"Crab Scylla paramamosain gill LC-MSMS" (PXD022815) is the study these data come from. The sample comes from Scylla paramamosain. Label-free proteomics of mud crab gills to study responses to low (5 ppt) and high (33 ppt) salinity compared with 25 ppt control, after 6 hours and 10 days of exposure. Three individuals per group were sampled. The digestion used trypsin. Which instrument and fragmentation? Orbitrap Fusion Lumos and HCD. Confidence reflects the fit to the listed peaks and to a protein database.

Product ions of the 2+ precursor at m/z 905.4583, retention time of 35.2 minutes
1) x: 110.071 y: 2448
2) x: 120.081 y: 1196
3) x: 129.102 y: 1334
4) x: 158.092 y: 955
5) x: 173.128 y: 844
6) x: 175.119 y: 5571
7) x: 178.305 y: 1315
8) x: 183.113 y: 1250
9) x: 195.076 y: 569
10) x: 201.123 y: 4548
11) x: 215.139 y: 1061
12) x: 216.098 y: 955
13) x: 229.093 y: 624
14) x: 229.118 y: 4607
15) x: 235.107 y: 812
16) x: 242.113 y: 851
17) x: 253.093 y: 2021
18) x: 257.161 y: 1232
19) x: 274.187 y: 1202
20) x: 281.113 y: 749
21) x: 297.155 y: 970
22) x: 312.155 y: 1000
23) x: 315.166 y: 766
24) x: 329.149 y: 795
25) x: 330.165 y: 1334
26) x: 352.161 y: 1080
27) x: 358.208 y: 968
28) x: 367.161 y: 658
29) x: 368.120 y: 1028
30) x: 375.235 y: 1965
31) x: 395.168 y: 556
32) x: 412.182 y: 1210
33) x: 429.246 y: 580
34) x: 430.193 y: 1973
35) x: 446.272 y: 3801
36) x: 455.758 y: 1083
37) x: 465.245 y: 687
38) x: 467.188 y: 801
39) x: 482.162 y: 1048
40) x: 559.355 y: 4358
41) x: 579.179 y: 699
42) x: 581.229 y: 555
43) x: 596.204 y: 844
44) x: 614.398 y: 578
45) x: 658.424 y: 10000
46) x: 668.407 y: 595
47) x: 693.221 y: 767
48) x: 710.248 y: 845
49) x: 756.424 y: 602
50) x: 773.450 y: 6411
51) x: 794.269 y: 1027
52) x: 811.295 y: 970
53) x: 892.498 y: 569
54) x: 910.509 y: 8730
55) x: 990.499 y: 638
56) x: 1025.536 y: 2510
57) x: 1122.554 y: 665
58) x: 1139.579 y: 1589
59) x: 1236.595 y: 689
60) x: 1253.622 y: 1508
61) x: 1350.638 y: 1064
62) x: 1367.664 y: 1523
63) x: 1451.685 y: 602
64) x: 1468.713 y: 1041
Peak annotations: y1 at 175.119; y2 at 274.187; y3 at 375.235; y4 at 446.272; y5 at 559.355; y6 at 658.424; y7 at 773.450; y8 at 910.509; y8^2 at 455.758; y9 at 1025.536; y10 at 1139.579; y11 at 1253.622; y12 at 1367.664; y13 at 1468.713; b2 at 229.118; y1-NH3 at 158.092; y2-NH3 at 257.161; y3-NH3 at 358.208; y4-NH3 at 429.246; y7-NH3 at 756.424; y8-H2O at 892.498; y10-NH3 at 1122.554; y11-NH3 at 1236.595; y12-NH3 at 1350.638; y13-NH3 at 1451.685; a2 at 201.123; int IT at 215.139; int TN at 216.098; int NN at 229.093; int DH at 253.093; int DIT-H2O at 312.155; int DIT at 330.165; int HDV at 352.161; int DHD at 368.120; int HDVL at 465.245; int DHDV at 467.188; int NDHD at 482.162; imm. H at 110.071
Suggested sequence: IDITNNNDHDVLATVR
Posterior probability: 0.99
Modifications: none | Formula: C75H124N24O28 | Theoretical neutral mass: 1808.9017 Da | Mass error: +0.2 ppm | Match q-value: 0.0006 | Protein: Hemocyanin subunit 1 (A0A0U1ZVT9) | Residues: 487-502 | Organism: Scylla paramamosain | Observed mass: 1808.902 Da